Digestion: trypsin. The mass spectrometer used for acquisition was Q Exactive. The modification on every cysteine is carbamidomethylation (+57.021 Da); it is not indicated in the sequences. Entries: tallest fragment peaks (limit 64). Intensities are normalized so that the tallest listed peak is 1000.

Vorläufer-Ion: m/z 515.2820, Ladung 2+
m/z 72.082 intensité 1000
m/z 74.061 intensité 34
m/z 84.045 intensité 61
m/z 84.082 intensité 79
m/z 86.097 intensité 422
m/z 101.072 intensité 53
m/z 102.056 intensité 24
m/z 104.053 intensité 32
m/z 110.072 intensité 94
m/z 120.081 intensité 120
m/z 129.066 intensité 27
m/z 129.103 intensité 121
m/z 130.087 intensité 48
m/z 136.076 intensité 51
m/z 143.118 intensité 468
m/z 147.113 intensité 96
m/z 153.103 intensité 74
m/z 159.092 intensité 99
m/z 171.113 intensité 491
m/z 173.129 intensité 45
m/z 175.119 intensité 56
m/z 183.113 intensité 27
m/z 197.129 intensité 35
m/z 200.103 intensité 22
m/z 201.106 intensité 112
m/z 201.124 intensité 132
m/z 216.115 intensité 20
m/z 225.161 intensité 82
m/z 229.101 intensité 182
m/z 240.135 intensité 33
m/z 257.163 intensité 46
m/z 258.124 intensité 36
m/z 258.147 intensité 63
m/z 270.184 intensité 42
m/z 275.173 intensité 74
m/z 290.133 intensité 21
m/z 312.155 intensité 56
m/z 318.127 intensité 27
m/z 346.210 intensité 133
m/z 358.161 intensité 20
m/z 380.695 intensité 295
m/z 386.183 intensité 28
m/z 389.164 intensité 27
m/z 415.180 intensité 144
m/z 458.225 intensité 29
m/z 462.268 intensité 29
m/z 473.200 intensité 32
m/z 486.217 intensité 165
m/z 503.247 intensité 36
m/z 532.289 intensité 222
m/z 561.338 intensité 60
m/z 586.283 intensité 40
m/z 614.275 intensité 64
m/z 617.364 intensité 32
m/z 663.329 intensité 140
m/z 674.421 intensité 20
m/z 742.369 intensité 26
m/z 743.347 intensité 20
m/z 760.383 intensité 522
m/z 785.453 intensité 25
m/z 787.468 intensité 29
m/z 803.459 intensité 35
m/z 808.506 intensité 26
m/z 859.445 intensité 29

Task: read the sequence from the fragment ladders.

The 2+ precursor at m/z 515.2820 corresponds to a neutral mass of 1028.549 Da.

y ions in order from the C-terminus, measured from water plus a proton (19.018):
y1 147.113: +128.095 = K
y2 275.173: +128.060 = Q
y3 346.210: +71.037 = A
y4 532.289: +186.079 = W
y5 663.329: +131.040 = M
y6 760.383: +97.054 = P
y7 859.445: +99.062 = V
Last y ion to MH+: 170.11 = possibly A + V, or G + L/I

b ladder, read from the N-terminal end, beginning with a proton (1.007):
b2 171.113: +170.106 = possibly A + V, or G + L/I
b3 270.184: +99.071 = V

From these steps alone: [170.106 Da]VPMWAQK.

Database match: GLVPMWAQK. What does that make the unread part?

170.106 Da is GL, whose residues add up to 170.106.
Its calculated mass is 1028.548 Da, and the precursor gives 1028.549.

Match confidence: very high, 99%
Assignments:
147.113: y1
275.173: y2
346.210: y3
532.289: y4
663.329: y5
760.383: y6
380.695: y6 2+
859.445: y7
171.113: b2
270.184: b3
129.103: y1-H2O
130.087: y1-NH3
257.163: y2-H2O
258.147: y2-NH3
153.103: b2-H2O
143.118: a2
197.129: VP internal
200.103: AQ internal
201.106: PM-CO internal
229.101: PM internal
258.124: WA internal
290.133: MW-CO internal
318.127: MW internal
386.183: WAQ internal
389.164: MWA internal
415.180: PMW internal
486.217: PMWA internal
614.275: PMWAQ internal
72.082: V immonium
84.045: Q-NH3 immonium
84.082: K-NH3 immonium
86.097: L/I immonium
101.072: Q immonium
104.053: M immonium
159.092: W immonium